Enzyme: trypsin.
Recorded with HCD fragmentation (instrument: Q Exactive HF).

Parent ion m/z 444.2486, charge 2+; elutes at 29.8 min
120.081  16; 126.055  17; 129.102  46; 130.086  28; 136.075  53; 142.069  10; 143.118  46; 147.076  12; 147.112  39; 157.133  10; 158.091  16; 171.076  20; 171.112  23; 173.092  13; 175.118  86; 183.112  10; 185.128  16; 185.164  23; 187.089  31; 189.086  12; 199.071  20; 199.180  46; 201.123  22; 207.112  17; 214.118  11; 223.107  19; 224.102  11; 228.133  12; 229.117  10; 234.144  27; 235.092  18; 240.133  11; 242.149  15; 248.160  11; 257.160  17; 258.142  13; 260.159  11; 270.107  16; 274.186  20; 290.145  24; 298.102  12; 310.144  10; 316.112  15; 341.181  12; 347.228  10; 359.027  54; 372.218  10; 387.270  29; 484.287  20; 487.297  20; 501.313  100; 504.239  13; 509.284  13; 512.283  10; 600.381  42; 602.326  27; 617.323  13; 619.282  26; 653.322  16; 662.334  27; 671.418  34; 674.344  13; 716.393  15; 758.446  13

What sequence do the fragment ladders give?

The 2+ precursor ion, m/z 444.2486, has neutral mass 886.483 Da.

y ions, from the C-terminus, starting at water plus a proton (19.018):
y1 175.118: +156.100 = R
y2 274.186: +99.068 = V
y3 387.270: +113.084 = L/I
y4 501.313: +114.043 = N
y5 600.381: +99.068 = V
y6 671.418: +71.037 = A
y7 758.446: +87.028 = S
Remainder from the last y ion to MH+: 129.04 = E

Match: ESAVNLVR, calculated mass 886.487 Da. Note that the steps do not separate L from I.

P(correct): 0.99
Assignments:
| m/z | ion |
|---|---|
| 175.118 | y1 |
| 274.186 | y2 |
| 387.270 | y3 |
| 501.313 | y4 |
| 600.381 | y5 |
| 671.418 | y6 |
| 758.446 | y7 |
| 158.091 | y1-NH3 |
| 257.160 | y2-NH3 |
| 484.287 | y4-NH3 |
| 199.071 | b2-H2O |
| 270.107 | b3-H2O |
| 189.086 | a2 |
| 240.133 | internal SAV-H2O |
| 258.142 | internal SAV |